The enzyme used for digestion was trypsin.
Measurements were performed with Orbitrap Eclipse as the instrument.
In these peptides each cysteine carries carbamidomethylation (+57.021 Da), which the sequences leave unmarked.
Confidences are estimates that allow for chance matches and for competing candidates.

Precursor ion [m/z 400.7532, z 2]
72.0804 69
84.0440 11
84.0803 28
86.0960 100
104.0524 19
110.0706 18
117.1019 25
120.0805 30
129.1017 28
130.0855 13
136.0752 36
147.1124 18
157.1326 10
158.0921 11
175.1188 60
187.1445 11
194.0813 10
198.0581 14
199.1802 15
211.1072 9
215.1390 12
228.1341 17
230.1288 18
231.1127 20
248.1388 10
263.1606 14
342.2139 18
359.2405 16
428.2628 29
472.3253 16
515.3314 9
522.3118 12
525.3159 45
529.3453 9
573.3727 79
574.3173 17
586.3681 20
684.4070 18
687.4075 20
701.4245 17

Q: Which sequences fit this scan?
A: VQTLALR, 99%

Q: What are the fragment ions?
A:
immonium L/I 86.0960
y5 573.3727
immonium V 72.0804
y1 175.1188
y3-NH3 342.2139
y6-NH3 684.4070
b2 228.1341
y6 701.4245
y3 359.2405
y4 472.3253
TL internal 215.1390
y1-NH3 158.0921
TL-CO internal 187.1445
immonium Q-NH3 84.0440
b2-NH3 211.1072

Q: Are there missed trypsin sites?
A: Zero missed sites.